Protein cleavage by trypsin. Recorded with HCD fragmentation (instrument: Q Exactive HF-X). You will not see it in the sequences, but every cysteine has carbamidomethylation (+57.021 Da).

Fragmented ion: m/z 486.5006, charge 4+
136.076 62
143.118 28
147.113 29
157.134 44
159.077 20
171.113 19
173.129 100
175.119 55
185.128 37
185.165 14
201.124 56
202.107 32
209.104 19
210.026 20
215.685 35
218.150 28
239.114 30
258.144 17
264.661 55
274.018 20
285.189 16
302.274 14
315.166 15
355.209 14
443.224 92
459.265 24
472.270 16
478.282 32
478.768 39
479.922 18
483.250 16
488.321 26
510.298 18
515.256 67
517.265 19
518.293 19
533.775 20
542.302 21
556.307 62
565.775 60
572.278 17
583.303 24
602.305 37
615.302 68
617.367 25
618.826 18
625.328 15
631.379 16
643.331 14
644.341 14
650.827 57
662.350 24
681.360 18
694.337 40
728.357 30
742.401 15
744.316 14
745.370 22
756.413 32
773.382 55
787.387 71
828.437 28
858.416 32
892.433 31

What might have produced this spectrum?
GAKGEISAVTHFM(ox)TAAHAK
Est. probability: 0.99

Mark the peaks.
| m/z | ion |
|---|---|
| 147.113 | y1+ |
| 218.150 | y2+ |
| 355.209 | y3+ |
| 745.370 | y7+ |
| 892.433 | y8+ |
| 515.256 | y9++ |
| 565.775 | y10++ |
| 615.302 | y11++ |
| 650.827 | y12++ |
| 694.337 | y13++ |
| 443.224 | b5+ |
| 556.307 | b6+ |
| 643.331 | b7+ |
| 201.124 | y2-NH3+ |
| 828.437 | y8-CH4SO+ |
| 483.250 | y9-CH4SO++ |
| 533.775 | y10-CH4SO++ |
| 618.826 | y12-CH4SO++ |
| 625.328 | b7-H2O+ |
| 258.144 | int. SAV |
| 315.166 | int. KGE |